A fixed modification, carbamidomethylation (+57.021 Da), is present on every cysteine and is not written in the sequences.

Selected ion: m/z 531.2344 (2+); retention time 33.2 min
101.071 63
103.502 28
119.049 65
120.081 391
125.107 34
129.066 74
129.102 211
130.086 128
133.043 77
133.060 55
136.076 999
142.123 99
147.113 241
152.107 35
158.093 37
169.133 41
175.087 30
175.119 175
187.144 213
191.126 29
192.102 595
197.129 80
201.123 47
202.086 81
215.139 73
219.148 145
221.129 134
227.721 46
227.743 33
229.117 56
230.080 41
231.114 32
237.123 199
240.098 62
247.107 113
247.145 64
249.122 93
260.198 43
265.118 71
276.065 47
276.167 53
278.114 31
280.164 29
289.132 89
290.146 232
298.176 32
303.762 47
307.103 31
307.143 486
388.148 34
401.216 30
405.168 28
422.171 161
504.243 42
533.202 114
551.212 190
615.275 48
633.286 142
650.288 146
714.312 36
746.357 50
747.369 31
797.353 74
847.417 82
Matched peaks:
147.113 → y(1) +K
307.143 → y(2) +C
422.171 → y(3) +D
551.212 → y(4) +E
650.288 → y(5) +V
797.353 → y(6) +F
265.118 → b(2) +YT
129.102 → y(1)-18
130.086 → y(1)-17
289.132 → y(2)-18
533.202 → y(4)-18
247.107 → b(2)-18
237.123 → a(2)
201.123 → internal-VE-28
219.148 → internal-FV-28
221.129 → internal-TF-28
229.117 → internal-VE
231.114 → internal-TF-18
247.145 → internal-FV
249.122 → internal-TF
276.065 → internal-DC
120.081 → F immonium
133.043 → C(cam) immonium
136.076 → Y immonium
Rank 1: YTFVEDCK - very strong, 99%
Modifications: only the fixed ones; Explained intensity: 59%; Bonds covered: 6 of 7; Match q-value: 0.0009; From protein: Chaperonin containing TCP1 subunit 6 (CCT6, Q9VXQ5); Position in protein: 362-369; Residues whose order the peaks leave open: Y1-T2

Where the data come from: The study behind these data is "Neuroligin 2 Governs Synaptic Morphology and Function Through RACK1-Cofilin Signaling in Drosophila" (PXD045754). Origin (species): Drosophila melanogaster. Conditions of this sample: extract: affinity pull-down. Protein digestion was performed with trypsin. Fragment spectra were generated by HCD and measured on Q Exactive.